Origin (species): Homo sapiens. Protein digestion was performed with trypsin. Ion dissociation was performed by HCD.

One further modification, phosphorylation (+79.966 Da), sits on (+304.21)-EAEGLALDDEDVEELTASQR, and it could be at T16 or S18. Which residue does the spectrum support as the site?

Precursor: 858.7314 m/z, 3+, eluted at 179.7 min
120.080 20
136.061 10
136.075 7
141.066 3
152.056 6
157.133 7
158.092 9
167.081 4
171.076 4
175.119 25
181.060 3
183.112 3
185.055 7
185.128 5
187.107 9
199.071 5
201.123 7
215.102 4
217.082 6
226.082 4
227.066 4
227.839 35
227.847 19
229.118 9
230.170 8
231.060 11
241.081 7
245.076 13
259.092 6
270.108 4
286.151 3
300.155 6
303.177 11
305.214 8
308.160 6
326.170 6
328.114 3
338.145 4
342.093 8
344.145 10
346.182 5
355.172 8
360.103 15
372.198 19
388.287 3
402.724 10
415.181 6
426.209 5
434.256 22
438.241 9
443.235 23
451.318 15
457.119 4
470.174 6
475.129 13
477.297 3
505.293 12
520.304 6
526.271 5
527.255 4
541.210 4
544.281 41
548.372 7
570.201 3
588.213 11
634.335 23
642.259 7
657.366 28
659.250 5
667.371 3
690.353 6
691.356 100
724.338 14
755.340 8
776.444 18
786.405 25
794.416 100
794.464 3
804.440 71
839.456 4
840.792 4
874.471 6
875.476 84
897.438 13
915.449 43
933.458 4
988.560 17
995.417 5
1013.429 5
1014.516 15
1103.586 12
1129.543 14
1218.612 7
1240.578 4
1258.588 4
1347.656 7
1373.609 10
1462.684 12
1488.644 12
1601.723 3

Ion(s) y(3) at 470.174 and y(4) at 541.210: match for S18, no match for T16. Assigned site S18: (+304.21)-EAEGLALDDEDVEELTAS(+79.97)QR.

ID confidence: 99%
Assigned peaks: internal LA-CO 157.13, y(1)-NH3 158.09, y(1) 175.12, internal LA 185.13, internal DV-CO 187.11, internal LD-CO 201.12, internal DV 215.10, internal DE-CO 217.08, internal DE-H2O 227.07, internal LD 229.12, internal DD 231.06, internal EE-H2O 241.08, internal DE 245.08, internal EE 259.09, y(2)-NH3 286.15, internal EGL 300.16, y(2) 303.18, cleaved tag 305.21, internal DDE-H2O 342.09, internal LDD 344.15, internal DDE 360.10, y(3)-H3PO4 372.20, internal ALDD 415.18, b(1) 434.26, y(4)-H3PO4 443.24, y(3) 470.17, internal DDED 475.13, a(2) 477.30, b(2) 505.29, y(4) 541.21, y(5)-H3PO4 544.28, b(3) 634.34, y(5) 642.26, y(6)-H3PO4 657.37, b(4) 691.36, y(6) 755.34, a(5) 776.44, y(7)-H3PO4 786.41, b(5) 804.44, b(6) 875.48, y(8)-H3PO4 915.45, b(7) 988.56, y(8)-H2O 995.42, y(8) 1013.43, y(9)-H3PO4 1014.52, b(8) 1103.59, y(10)-H3PO4 1129.54, b(9) 1218.61, y(11)-H3PO4 1258.59, b(10) 1347.66, y(12)-H3PO4 1373.61, b(11) 1462.68, y(13)-H3PO4 1488.64, y(14)-H3PO4 1601.72